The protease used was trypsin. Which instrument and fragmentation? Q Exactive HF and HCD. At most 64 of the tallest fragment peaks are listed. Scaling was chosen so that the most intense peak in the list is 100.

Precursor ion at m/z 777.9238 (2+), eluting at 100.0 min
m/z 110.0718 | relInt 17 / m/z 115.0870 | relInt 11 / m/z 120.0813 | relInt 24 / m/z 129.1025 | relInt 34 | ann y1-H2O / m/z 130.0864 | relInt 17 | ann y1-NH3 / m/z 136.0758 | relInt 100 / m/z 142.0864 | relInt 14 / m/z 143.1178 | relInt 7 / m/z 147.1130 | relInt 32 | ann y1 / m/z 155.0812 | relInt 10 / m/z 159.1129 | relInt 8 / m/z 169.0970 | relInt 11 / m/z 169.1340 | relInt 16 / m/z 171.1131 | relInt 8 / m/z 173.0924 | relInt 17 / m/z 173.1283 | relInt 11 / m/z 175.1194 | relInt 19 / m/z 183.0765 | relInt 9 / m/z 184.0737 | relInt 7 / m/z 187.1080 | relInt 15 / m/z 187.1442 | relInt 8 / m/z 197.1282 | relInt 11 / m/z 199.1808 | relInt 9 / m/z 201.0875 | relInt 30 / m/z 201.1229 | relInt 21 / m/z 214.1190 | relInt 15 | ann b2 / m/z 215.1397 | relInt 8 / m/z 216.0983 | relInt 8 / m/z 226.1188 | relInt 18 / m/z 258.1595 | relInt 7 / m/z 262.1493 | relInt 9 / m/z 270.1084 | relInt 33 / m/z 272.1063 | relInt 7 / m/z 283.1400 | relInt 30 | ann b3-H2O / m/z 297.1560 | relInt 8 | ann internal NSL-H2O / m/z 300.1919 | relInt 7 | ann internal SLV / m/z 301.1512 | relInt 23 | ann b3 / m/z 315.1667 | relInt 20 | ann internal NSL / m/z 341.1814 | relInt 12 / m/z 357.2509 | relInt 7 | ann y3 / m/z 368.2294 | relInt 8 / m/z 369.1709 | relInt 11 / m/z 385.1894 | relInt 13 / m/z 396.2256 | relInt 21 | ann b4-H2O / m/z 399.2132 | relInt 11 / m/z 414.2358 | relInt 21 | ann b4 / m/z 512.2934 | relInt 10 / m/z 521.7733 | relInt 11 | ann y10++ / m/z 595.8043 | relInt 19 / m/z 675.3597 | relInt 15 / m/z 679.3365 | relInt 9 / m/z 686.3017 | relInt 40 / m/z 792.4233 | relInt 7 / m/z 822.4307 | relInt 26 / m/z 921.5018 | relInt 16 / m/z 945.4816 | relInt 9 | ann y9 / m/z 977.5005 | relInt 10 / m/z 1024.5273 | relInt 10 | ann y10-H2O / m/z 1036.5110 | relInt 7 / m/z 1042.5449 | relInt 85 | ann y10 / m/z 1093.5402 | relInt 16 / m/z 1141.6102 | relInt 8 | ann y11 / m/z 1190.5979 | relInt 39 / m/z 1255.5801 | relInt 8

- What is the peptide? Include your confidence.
  - VNSLVPPSTSTDPLK, firm, 99%

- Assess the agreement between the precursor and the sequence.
  The m/z calculates to 777.9223, so the error is +1.9 ppm.

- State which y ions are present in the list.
  y1, y3, y9, y10 and y11.

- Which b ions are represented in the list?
  b2, b3 and b4.

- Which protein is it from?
  Uncharacterized protein (CELE_F53G12.8, O01800, Caenorhabditis elegans), residues 58 to 72.